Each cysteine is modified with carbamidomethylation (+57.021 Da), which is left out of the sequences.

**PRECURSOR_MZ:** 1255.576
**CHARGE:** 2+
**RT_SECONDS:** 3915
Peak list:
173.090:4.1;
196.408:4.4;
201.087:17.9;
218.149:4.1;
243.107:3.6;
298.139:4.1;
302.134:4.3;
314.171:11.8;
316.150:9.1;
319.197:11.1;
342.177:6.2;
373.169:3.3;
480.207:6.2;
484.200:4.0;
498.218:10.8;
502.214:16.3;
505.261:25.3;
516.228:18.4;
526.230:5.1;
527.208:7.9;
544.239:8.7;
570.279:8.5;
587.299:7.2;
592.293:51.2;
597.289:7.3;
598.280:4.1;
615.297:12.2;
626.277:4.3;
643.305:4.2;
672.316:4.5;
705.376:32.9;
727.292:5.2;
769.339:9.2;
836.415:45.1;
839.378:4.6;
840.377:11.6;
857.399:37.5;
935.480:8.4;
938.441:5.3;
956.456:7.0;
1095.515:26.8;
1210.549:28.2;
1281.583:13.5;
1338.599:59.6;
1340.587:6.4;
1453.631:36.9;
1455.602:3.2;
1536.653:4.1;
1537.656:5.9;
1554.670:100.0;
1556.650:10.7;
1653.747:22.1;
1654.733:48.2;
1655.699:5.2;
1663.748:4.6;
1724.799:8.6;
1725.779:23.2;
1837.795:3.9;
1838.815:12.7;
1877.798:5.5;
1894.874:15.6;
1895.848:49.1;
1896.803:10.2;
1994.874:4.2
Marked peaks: y2+ at 218.149; y3+ at 319.197; y5+ at 505.261; y6+ at 592.293; y7+ at 705.376; y8+ at 836.415; y9+ at 935.480; y10+ at 1095.515; y11+ at 1210.549; y12+ at 1281.583; y13+ at 1338.599; y14+ at 1453.631; y15+ at 1554.670; y16+ at 1653.747; y17+ at 1724.799; y18+ at 1838.815; y19+ at 1895.848; b2+ at 201.087; b3+ at 314.171; b5+ at 516.228; b6+ at 615.297; b7+ at 672.316; b9+ at 857.399; b10+ at 956.456; y15-H2O+ at 1536.653; y15-NH3+ at 1537.656; b5-H2O+ at 498.218; b6-H2O+ at 597.289; b8-NH3+ at 769.339; b9-H2O+ at 839.378; b9-NH3+ at 840.377; a2+ at 173.090; a6+ at 587.299; internal-GNA at 243.107; internal-ISD-H2O at 298.139; internal-SDV at 302.134; internal-ISD at 316.150; internal-VGNA at 342.177; internal-VTDG at 373.169
Best candidate: AEISDVGNAVTDGADCVMLSGETAK 0.99
Modifications: only the fixed ones
Molecular formula: C101H168N28O42S2
Explained intensity: 77%
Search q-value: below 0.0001
Protein: Pyruvate kinase (SMACR_04927, A0A8S8ZME6)
Residues the ladder does not order: A1-E2, S4-D5, G21-E22, A24-K25

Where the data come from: The biological source of the sample is Sordaria macrospora. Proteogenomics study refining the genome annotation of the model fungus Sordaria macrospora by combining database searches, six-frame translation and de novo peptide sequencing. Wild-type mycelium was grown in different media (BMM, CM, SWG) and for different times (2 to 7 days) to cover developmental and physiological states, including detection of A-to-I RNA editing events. Recorded for this sample: strain: R19027 (wild type); genotype: wild type; genome: PRJNA391581; material: mycelium; time: 7 days; medium: BMM liquid medium; method: trypsin digestion, pH 8. Digested with trypsin.